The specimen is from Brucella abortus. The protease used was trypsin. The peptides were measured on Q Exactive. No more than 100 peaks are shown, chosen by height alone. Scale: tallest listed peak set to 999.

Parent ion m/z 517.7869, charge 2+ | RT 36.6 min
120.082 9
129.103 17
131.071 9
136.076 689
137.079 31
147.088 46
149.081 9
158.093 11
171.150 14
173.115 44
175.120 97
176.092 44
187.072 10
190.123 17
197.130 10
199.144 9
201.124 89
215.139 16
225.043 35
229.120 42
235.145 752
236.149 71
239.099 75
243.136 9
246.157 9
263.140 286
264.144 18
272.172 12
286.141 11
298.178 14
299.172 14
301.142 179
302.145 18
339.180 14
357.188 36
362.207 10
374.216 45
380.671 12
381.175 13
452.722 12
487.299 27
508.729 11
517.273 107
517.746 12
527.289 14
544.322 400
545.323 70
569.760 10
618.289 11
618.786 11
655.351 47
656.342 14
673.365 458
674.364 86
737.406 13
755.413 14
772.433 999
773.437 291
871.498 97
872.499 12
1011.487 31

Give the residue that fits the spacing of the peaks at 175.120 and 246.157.
They sit 71.037 apart, and that matches alanine (A) (residue mass 71.037).

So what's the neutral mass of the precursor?
1033.559 Da [(m/z − 1.00728) × 2].

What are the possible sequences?
YVVEGLQAR - 0.99

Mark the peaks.
  136.076 imm Y
  137.079 imm Y isotope
  158.093 y(1)-NH3
  171.150 internal VV-CO
  175.120 y(1)
  187.072 internal EG
  199.144 internal VV
  201.124 internal VE-CO
  229.120 internal VE
  235.145 a(2)
  236.149 a(2) isotope
  246.157 y(2)
  263.140 b(2)
  264.144 b(2) isotope
  286.141 internal VEG
  299.172 internal GLQ
  357.188 y(3)-NH3
  362.207 b(3)
  374.216 y(3)
  487.299 y(4)
  544.322 y(5)
  545.323 y(5) isotope
  655.351 y(6)-H2O
  656.342 y(6)-NH3
  673.365 y(6)
  674.364 y(6) isotope
  755.413 y(7)-NH3
  772.433 y(7)
  773.437 y(7) isotope
  871.498 y(8)
  872.499 y(8) isotope

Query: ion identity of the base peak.
m/z: 772.433 | Ion: y(7) | Description: the last 7 residues (VEGLQAR), charge 1+

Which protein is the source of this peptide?
4-hydroxy-3-methylbut-2-enyl diphosphate reductase (ispH, Q57EP6), residues 51 to 59.

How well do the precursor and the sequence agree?
The m/z should be 517.7851 in theory, so the error is +3.5 ppm.

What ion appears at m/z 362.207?
What appears at m/z 362.207 is b(3), namely the first 3 residues (YVV), charge 1+.